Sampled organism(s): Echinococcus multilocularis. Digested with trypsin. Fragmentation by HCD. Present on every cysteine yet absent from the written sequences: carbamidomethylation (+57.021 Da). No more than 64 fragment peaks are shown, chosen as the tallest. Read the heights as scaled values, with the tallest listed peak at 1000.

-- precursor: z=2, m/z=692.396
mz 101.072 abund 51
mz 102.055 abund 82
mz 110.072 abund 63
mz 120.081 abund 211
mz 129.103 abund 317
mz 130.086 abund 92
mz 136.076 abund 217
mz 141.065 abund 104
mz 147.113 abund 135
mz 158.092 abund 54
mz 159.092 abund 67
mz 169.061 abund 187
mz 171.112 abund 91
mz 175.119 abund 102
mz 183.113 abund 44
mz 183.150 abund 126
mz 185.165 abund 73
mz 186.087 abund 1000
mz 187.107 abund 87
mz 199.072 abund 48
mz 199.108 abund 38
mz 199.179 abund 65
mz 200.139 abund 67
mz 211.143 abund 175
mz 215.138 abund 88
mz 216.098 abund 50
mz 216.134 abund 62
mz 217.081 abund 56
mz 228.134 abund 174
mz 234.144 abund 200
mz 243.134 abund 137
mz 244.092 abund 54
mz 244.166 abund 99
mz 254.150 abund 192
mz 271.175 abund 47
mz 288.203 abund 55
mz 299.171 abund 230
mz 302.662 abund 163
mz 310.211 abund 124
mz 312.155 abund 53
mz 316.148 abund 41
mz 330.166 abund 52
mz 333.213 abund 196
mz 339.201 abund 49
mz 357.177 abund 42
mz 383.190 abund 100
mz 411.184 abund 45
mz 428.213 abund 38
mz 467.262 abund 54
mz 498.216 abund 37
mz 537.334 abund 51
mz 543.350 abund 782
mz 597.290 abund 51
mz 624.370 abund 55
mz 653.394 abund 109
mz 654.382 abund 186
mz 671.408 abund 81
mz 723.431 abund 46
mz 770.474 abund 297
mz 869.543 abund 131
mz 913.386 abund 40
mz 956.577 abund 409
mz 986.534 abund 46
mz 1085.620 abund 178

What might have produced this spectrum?
ANLESVVQPIVSK [0.99]

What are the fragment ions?
ion	m/z
b_2	186.087
y_5	543.350
y_9	956.577
y_1-H2O	129.103
y_7	770.474
b_3	299.171
y_2	234.144
y_3	333.213
b_2-NH3	169.061
y_6-NH3	654.382
y_10	1085.620
internal PI	211.143
internal NL	228.134
internal LE	243.134
y_1	147.113
y_8	869.543
internal PI-CO	183.150
internal PIV	310.211
y_6-H2O	653.394
y_1-NH3	130.086
internal LE-CO	215.138
internal SV	187.107
E immonium	102.055
y_6	671.408
internal NL-CO	200.139
y_2-H2O	216.134
internal ES	217.081
a_2	158.092
internal LES-H2O	312.155
internal LES	330.166
b_6-NH3	597.290
Q immonium	101.072
internal QPI	339.201
internal ES-H2O	199.072
a_3	271.175
b_4-NH3	411.184
internal NLE	357.177
internal ESV	316.148
b_4	428.213
b_5-NH3	498.216

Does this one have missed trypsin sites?
No, none.

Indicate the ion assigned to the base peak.
That's b_2 at m/z 186.087, in other words the first 2 residues (AN), charge 1+.

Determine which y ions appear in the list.
y1, y2, y3, y5, y6, y7, y8, y9 and y10.